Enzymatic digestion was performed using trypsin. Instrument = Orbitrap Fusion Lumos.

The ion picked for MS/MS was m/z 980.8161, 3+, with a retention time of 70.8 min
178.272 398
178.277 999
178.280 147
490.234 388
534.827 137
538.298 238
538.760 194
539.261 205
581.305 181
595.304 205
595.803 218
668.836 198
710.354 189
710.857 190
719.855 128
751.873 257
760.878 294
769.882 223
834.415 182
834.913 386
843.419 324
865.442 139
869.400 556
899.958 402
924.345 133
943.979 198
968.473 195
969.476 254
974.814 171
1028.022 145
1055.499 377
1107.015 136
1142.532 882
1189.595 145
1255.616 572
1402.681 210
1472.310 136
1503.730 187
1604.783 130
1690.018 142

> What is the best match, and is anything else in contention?
LDRLNHDDPLFTTFISSVDTDYSLR (firm)

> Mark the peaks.
y10 1142.53
y11 1255.62
y7 869.40
b15++ 899.96
b8++ 490.23
b14-NH3++ 834.91
y9 1055.50
b14++ 843.42
b13-H2O++ 760.88
y4 538.30
b13++ 769.88
b10++ 13C 595.80
y12 1402.68
b10++ 595.30
b9++ 13C 539.26
b11++ 668.84
y8 968.47
b9++ 538.76
b12-H2O++ 13C 710.86
b12-H2O++ 710.35
y13 1503.73
b14-H2O++ 834.42
precursor-H2O+++ 974.81
b18-NH3++ 1028.02
b10 1189.60
y14 1604.78

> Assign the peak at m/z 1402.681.
m/z 1402.681 is assigned as y12, that is, the last 12 residues (FISSVDTDYSLR), charge 1+.